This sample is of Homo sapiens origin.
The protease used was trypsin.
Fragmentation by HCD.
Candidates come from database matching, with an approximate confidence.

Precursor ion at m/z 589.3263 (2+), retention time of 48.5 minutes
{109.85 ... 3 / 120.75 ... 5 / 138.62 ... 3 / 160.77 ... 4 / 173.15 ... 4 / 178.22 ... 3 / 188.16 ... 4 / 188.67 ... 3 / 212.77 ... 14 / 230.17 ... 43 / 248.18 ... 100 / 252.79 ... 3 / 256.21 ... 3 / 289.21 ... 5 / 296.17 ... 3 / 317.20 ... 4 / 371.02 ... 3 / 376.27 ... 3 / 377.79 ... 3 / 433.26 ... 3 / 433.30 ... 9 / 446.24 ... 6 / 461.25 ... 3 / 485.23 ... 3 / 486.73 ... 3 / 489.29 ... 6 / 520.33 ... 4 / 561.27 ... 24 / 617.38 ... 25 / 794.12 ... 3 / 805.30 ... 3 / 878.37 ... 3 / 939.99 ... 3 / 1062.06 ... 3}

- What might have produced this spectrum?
    (tmt)-SEDPSGK(tmt) (confidence 99%)

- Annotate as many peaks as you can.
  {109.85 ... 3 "unknown" / 120.75 ... 5 "unknown" / 138.62 ... 3 "unknown" / 160.77 ... 4 "unknown" / 173.15 ... 4 "unknown" / 178.22 ... 3 "unknown" / 188.16 ... 4 "unknown" / 188.67 ... 3 "unknown" / 212.77 ... 14 "unknown" / 230.17 ... 43 "whole tag" / 248.18 ... 100 "unknown" / 252.79 ... 3 "unknown" / 256.21 ... 3 "unknown" / 289.21 ... 5 "a1+" / 296.17 ... 3 "unknown" / 317.20 ... 4 "b1+" / 371.02 ... 3 "unknown" / 376.27 ... 3 "y1+" / 377.79 ... 3 "unknown" / 433.26 ... 3 "unknown" / 433.30 ... 9 "y2+" / 446.24 ... 6 "b2+" / 461.25 ... 3 "unknown" / 485.23 ... 3 "unknown" / 486.73 ... 3 "unknown" / 489.29 ... 6 "unknown" / 520.33 ... 4 "y3+" / 561.27 ... 24 "b3+" / 617.38 ... 25 "y4+" / 794.12 ... 3 "unknown" / 805.30 ... 3 "unknown" / 878.37 ... 3 "unknown" / 939.99 ... 3 "unknown" / 1062.06 ... 3 "unknown"}